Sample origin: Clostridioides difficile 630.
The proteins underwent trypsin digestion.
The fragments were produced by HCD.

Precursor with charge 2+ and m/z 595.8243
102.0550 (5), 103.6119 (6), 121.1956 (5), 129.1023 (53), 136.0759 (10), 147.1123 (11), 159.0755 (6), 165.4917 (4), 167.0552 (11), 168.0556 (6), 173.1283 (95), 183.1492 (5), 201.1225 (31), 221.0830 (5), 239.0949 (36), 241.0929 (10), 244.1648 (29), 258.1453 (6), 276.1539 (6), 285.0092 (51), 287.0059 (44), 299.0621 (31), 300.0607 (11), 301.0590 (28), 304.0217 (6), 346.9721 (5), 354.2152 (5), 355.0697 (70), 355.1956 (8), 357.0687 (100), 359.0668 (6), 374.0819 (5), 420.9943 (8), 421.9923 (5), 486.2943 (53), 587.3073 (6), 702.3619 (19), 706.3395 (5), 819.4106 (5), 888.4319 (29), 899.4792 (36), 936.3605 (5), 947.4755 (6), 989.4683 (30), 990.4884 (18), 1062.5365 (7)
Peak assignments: 102.0550 -> immonium E, 129.1023 -> y(1)-H2O, 136.0759 -> immonium Y, 147.1123 -> y(1), 244.1648 -> y(2), 355.1956 -> y(3)-NH3, 587.3073 -> p-NH3^2, 706.3395 -> b(6), 819.4106 -> b(7), 899.4792 -> y(8), 947.4755 -> b(8), 1062.5365 -> y(9)
Sequences that fit: {"KYAEDVIQPK": "90%"}
Mods: none | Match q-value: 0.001 | Protein: Multidrug efflux pump (CD630_24070, Q181Y9) | Location: 156-165 | Organism: Clostridioides difficile | Order taken from the database: A3-V6